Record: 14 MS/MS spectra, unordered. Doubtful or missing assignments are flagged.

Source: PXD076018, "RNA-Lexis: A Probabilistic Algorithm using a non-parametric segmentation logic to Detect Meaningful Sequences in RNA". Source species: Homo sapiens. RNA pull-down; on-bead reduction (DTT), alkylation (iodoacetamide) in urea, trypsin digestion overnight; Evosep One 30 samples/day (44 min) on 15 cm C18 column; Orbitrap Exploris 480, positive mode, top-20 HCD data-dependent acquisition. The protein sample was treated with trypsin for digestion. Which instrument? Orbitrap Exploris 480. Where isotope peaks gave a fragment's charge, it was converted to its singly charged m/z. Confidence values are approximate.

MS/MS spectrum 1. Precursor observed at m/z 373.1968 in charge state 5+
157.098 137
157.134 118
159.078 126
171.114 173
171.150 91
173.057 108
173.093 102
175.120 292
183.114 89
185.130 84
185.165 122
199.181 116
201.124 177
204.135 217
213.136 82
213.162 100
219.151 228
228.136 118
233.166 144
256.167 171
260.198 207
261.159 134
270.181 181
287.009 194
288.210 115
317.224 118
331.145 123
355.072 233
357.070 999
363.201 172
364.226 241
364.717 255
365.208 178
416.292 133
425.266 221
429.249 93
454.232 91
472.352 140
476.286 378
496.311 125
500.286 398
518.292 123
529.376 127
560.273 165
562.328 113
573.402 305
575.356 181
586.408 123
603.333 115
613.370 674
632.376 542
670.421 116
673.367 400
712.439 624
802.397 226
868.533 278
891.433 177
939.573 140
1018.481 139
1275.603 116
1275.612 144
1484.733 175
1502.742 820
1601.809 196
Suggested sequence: IFVGGIKEDTEE(-h2o)HHLR, 45%; alternatively IFVGGIKEDTE(-h2o)EHHLR, 10%; alternatively LFVGGIKEDTE(-h2o)EHHLR, 10%; alternatively IFVGGIKED(-h2o)TEEHHLR, 10%
Assigned peaks (first sequence): y1 = 175.120, y3²⁺ = 213.136, a2 = 233.166, b2 = 261.159, y2 = 288.210, y3 = 425.266, y4 = 562.328, y5 = 673.367, y6 = 802.397, y8 = 1018.481, y10 = 1275.603, y13-H2O = 1484.733, y13 = 1502.742, y14 = 1601.809

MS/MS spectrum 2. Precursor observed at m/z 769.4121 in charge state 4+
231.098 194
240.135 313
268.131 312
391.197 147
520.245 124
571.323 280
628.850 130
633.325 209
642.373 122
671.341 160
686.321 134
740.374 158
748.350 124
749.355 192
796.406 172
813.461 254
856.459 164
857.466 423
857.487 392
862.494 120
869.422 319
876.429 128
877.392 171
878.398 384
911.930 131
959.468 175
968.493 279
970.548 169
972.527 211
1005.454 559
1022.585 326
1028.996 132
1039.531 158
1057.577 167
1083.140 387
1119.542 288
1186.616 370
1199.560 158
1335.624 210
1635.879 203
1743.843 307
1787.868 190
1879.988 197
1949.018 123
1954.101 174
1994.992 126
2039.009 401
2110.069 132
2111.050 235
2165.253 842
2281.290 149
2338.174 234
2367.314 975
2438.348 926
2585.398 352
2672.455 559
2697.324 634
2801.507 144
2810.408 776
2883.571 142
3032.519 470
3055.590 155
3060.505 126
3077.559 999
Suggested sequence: TATESFASDPILYRPVAVALDTK(cam)GPEIR, 35%; alternatively TATESFASDPILYRPVAVALDTKGPE(cam)IR, 5%
Assigned peaks (first sequence): y5 = 571.323, y22³⁺ = 813.461, y7 = 857.487, y8 = 972.527, y19²⁺ = 1083.140, y19 = 2165.253, y21 = 2367.314, y22 = 2438.348, y23 = 2585.398, y24 = 2672.455, y25 = 2801.507

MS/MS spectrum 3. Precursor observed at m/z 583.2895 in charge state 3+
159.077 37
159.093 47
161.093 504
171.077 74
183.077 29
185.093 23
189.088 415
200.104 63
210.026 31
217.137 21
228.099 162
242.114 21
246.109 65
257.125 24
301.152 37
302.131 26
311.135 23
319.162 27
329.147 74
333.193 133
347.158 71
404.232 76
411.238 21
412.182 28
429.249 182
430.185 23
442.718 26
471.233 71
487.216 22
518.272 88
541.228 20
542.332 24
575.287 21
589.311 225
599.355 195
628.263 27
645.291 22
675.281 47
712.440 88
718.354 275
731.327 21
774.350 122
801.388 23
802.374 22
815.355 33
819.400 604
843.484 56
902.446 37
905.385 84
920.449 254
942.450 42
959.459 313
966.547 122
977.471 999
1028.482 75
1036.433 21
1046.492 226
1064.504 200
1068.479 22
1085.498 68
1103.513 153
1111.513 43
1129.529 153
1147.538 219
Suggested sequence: K(carb)DC(cam)EVVMMIGLPGAGK, 35%
Assigned peaks: y5 = 429.249, y6 = 542.332, y7 = 599.355, b5 = 675.281, y8 = 712.440, b6 = 774.350, b15²⁺ = 801.388, y9 = 843.484, b7 = 905.385, b8 = 1036.433

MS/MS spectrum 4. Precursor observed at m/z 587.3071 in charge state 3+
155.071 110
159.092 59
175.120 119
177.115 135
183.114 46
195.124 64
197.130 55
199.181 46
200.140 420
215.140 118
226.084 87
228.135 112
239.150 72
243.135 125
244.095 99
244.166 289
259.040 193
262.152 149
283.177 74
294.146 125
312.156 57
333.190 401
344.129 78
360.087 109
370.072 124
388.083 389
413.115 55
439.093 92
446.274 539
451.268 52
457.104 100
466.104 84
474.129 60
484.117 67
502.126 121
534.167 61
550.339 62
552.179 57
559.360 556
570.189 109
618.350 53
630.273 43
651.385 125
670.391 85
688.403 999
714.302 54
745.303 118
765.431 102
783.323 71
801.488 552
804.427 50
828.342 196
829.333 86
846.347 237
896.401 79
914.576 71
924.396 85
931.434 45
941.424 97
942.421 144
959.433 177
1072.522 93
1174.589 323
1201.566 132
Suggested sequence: (cam)-GLGTDEDTLIEILASR, 25%; alternatively GLGTDE(cam)DTLIEILASR, 20%; alternatively GLGTD(cam)EDTLIEILASR, 15%
Assigned peaks (first sequence): y1 = 175.120, int. TL-H2O = 197.130, a2 = 200.140, int. TL = 215.140, b2 = 228.135, int. IE = 243.135, y2 = 262.152, y3 = 333.190, y4 = 446.274, y5 = 559.360, b6 = 630.273, y6-H2O = 670.391, y6 = 688.403, b7 = 745.303, y7 = 801.488, b8-H2O = 828.342, b8 = 846.347, y8 = 914.576, b9-H2O = 941.424, b9 = 959.433, b10 = 1072.522, b11 = 1201.566

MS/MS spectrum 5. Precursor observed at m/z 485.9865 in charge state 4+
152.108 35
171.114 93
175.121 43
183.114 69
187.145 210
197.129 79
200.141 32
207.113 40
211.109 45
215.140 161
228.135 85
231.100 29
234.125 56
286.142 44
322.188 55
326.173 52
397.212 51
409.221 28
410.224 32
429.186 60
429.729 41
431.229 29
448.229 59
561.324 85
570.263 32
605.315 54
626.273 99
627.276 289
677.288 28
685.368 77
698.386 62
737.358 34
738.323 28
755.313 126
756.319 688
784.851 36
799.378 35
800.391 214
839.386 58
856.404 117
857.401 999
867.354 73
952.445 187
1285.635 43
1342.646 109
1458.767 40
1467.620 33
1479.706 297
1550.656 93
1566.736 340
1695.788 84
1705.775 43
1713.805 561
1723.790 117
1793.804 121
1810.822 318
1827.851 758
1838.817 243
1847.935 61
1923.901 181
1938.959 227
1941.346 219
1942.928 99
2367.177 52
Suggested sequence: LNFSHGTH(cam)EYHAETIK, 45%; alternatively LNFSHGTHE(cam)YHAETIK, 15%; alternatively LNFSH(cam)GTHEYHAETIK, 10%
Assigned peaks (first sequence): int. TI-CO = 187.145, int. TI-H2O = 197.129, a2 = 200.141, b2-NH3 = 211.109, int. TI = 215.140, b2 = 228.135, int. ET = 231.100, y7²⁺ = 431.229, y5 = 561.324, y6 = 698.386, y14²⁺ = 857.401, y10 = 1285.635, y11 = 1342.646, y12 = 1479.706, y13 = 1566.736, y14-H2O = 1695.788, y14 = 1713.805, y15-NH3 = 1810.822, y15 = 1827.851

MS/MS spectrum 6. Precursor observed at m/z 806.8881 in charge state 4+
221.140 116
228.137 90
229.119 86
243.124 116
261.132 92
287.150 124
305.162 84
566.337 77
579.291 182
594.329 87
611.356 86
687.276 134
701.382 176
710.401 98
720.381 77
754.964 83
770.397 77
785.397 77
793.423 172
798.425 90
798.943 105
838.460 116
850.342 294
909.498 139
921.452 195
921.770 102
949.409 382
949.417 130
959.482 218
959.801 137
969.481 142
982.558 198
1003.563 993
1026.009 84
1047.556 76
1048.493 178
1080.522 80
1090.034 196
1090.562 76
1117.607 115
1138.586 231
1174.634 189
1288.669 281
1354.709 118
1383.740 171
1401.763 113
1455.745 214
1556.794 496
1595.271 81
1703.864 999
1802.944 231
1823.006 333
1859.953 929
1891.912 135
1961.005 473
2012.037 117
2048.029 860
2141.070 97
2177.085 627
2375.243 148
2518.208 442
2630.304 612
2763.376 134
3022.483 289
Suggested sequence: WGDAGAEYVVESTGVFTTMEK(cam)AGAHLQGGAK, 50%; alternatively WGDAGAEYVVESTGVFTTME(cam)KAGAHLQGGAK, 10%; alternatively WGDAGAEYVVESTGVFTTM(cam)EKAGAHLQGGAK, 10%
Assigned peaks (first sequence): int. VE = 229.119, b7 = 687.276, y7 = 710.401, y15-NH3²⁺ = 770.397, y9 = 838.460, b8 = 850.342, y10 = 909.498, b9 = 949.409, b10 = 1048.493, y21-NH3²⁺ = 1080.522, y22²⁺ = 1138.586, y13 = 1354.709, y14 = 1455.745, y15 = 1556.794, y16 = 1703.864, y17 = 1802.944, y18 = 1859.953, y19 = 1961.005, y20 = 2048.029, y21 = 2177.085, y23 = 2375.243

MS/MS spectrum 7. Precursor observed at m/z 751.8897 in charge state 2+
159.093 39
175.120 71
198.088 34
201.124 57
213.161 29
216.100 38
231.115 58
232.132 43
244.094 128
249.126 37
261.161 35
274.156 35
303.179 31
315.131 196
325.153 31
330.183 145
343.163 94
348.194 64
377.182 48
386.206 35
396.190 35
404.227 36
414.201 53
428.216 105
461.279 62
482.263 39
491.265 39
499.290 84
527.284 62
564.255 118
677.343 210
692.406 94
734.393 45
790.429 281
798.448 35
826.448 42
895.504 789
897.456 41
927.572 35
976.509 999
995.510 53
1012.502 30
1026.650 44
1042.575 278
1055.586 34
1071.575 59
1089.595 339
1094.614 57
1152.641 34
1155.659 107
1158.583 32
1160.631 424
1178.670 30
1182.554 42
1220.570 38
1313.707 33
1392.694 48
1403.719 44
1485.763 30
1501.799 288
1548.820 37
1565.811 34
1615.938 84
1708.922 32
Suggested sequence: VN(deam)QAIWLLC(cam)TGAR, 98%
Molecular formula: C66H107N19O19S
Share of listed intensity explained: 53%
Protein's organism: Homo sapiens
Order not fixed by the main ion series: N2-Q3, G11-A12
Assigned peaks: immonium W = 159.093, y1 = 175.120, int. N(deam)Q-CO = 216.100, int. N(deam)Q = 244.094, y3 = 303.179, int. N(deam)QA = 315.131, b3-H2O = 325.153, b3 = 343.163, a4 = 386.206, b4-H2O = 396.190, y4 = 404.227, b4 = 414.201, int. N(deam)QAI = 428.216, a5 = 499.290, b5 = 527.284, y5 = 564.255, y6 = 677.343, y7 = 790.429, b7 = 826.448, y8 = 976.509, y9-H2O = 1071.575, y9 = 1089.595, y10 = 1160.631, y12 = 1403.719

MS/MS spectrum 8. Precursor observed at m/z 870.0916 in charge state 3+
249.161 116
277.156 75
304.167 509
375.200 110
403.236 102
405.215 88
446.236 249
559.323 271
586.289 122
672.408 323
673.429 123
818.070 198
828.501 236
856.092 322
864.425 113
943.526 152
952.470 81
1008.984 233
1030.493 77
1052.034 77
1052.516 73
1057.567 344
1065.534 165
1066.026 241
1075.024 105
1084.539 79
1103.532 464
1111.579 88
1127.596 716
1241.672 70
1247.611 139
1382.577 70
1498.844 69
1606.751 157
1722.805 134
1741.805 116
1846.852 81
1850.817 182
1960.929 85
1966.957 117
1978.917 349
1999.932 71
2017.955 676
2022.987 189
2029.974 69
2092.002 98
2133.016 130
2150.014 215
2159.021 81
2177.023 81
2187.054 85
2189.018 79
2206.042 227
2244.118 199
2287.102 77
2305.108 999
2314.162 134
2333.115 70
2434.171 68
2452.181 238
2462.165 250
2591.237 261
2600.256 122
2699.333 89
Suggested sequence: (carb)-IFVGGIKEDTEEYNLRDYFEK, 90%
Molecular formula: C118H174N28O39
Share of listed intensity explained: 40%
Protein's organism: Homo sapiens
Order not fixed by the main ion series: E8-D9, T10-E12, N14-D17, Y18-F19
Assigned peaks: b2 = 304.167, b3 = 403.236, y3-H2O = 405.215, y4 = 586.289, y20³⁺ = 818.070, p-NH3³⁺ = 864.425, y8 = 1084.539, y18²⁺ = 1103.532, y9 = 1247.611, y12 = 1606.751, y14 = 1850.817, y15 = 1978.917, b17 = 2022.987, y16 = 2092.002, y18-NH3 = 2189.018, y18 = 2206.042, y19-H2O = 2287.102, y19 = 2305.108, b19 = 2333.115, y20-H2O = 2434.171, y20 = 2452.181, b20 = 2462.165

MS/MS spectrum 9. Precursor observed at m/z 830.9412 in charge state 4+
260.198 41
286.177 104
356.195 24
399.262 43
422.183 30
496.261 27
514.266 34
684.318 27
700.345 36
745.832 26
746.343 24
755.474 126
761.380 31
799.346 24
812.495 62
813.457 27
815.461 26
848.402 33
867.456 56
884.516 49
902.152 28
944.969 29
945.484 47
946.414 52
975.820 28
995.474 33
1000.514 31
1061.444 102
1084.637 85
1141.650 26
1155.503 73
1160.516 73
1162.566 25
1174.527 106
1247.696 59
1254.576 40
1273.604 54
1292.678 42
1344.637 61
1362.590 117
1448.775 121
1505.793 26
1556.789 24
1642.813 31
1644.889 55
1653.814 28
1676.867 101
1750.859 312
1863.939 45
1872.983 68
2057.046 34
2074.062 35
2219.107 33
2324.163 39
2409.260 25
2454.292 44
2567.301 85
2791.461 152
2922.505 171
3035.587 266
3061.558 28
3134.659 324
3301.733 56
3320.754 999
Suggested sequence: SVVLMSHLGRPDGVPMPDK(cam)YSLEPVAVELK, 70%
Assigned peaks: y2 = 260.198, b3 = 286.177, b4 = 399.262, y7 = 755.474, y8 = 884.516, y24³⁺ = 902.152, b18²⁺ = 944.969, y10 = 1084.637, y11 = 1247.696, b12 = 1292.678, b14 = 1448.775, y14 = 1644.889, b16 = 1676.867, y16 = 1872.983, b19-NH3 = 2057.046, b19 = 2074.062, b20-H2O = 2219.107, b21 = 2324.163, y22 = 2454.292, y25 = 2791.461, y26 = 2922.505, y27 = 3035.587, b28 = 3061.558, y28 = 3134.659, p = 3320.754

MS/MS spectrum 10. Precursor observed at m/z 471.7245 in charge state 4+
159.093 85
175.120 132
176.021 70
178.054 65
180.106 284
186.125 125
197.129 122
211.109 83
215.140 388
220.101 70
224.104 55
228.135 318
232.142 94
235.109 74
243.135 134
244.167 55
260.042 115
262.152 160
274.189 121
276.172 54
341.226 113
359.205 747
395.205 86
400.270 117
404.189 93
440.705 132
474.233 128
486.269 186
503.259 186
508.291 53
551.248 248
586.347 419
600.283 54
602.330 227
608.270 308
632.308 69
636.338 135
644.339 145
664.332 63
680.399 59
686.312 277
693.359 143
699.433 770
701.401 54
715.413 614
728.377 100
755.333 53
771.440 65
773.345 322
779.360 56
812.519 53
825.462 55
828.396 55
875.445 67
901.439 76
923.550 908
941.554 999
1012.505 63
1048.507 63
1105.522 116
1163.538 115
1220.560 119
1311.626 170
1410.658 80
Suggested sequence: no reliable match

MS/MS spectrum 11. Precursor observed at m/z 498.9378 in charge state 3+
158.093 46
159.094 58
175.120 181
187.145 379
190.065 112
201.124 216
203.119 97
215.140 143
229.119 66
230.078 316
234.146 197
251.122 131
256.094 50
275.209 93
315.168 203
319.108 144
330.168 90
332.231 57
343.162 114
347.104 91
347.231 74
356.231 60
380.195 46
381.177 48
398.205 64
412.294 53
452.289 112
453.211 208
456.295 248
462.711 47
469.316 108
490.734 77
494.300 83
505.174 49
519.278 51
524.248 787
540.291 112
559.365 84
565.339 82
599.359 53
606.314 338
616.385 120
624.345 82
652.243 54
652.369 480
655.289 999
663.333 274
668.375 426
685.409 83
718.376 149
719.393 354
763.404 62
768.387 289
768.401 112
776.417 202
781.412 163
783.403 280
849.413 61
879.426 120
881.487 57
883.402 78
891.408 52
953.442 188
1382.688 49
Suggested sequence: unidentified

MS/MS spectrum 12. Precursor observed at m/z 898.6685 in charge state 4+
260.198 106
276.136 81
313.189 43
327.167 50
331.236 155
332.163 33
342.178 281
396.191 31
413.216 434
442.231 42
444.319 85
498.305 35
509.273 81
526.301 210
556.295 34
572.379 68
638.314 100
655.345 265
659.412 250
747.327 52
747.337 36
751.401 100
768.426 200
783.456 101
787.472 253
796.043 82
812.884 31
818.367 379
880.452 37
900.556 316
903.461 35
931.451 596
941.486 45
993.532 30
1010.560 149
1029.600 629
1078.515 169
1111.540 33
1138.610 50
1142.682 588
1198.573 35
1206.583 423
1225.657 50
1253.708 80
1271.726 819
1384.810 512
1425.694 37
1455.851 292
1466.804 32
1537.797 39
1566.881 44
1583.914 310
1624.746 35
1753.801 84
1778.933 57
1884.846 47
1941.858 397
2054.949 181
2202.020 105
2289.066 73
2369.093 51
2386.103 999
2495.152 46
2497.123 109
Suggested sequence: (cam)-FRC(cam)PEALFQPSFLGMESC(cam)GIHETTFNSIMK, 35%
Assigned peaks: int. PSF = 332.163, b5 = 747.327, y21³⁺ = 796.043, y14²⁺ = 812.884, b6 = 818.367, a7 = 903.461, b7 = 931.451, y8 = 941.486, b8 = 1078.515, b9 = 1206.583, y14 = 1624.746, y15 = 1753.801, y16 = 1884.846, y17 = 1941.858, b17 = 2054.949, y19 = 2202.020, y20 = 2289.066, y21-NH3 = 2369.093, y21 = 2386.103, y22-NH3 = 2497.123

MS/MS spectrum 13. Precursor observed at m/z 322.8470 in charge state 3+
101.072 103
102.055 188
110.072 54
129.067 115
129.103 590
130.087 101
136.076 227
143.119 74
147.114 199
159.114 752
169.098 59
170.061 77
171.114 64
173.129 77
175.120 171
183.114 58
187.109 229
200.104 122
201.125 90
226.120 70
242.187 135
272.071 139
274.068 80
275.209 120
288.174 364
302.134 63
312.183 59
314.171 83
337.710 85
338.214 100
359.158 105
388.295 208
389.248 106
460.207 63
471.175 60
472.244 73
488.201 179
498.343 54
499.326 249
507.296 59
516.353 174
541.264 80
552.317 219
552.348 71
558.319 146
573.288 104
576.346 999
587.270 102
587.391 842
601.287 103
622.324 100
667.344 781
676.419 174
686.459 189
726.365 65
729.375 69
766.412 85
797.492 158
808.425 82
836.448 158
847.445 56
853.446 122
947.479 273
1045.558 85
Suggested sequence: LSVDYGK(cam)K, 70%
Assigned peaks: y1-H2O = 129.103, y1-NH3 = 130.087, immonium Y = 136.076, y1 = 147.114, a2 = 173.129, b2-H2O = 183.114, b2 = 201.125, y4 = 552.317, y5 = 667.344, y6 = 766.412, y7 = 853.446

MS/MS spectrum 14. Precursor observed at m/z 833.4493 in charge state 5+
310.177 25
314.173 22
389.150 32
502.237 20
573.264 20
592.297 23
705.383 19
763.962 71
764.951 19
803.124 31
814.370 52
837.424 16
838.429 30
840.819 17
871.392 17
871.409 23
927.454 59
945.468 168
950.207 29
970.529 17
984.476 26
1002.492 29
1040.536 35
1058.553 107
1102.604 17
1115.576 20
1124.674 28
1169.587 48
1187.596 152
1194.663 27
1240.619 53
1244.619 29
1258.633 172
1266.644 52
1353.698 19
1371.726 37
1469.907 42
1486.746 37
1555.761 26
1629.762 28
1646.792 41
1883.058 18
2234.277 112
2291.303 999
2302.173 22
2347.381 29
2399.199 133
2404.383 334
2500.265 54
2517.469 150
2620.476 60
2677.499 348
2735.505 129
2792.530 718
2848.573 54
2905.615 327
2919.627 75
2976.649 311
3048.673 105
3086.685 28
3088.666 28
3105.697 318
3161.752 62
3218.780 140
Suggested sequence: KDGNASGTTLLEALDC(cam)ILPPTRPTDK(cam)PLRLPLQDVYK, 25%; alternatively KDGNASGTTLLEALDC(cam)ILPPTRPTDKPLRLPLQD(cam)VYK, 5%
Assigned peaks (first sequence): y2 = 310.177, int. LEA = 314.173, int. LDC(cam) = 389.150, int. LDC(cam)I = 502.237, b6 = 573.264, y12²⁺ = 763.962, b9-H2O = 814.370, b10-H2O = 927.454, b10 = 945.468, b11-H2O = 1040.536, b11 = 1058.553, b12-H2O = 1169.587, b12 = 1187.596, b13-H2O = 1240.619, b13 = 1258.633, b14-H2O = 1353.698, b14 = 1371.726, b15 = 1486.746, b16-NH3 = 1629.762, b16 = 1646.792, y19 = 2291.303, y20 = 2404.383, y21 = 2517.469, y22 = 2677.499, y23 = 2792.530, y24 = 2905.615, y25 = 2976.649, y26-NH3 = 3088.666, y26 = 3105.697, y27 = 3218.780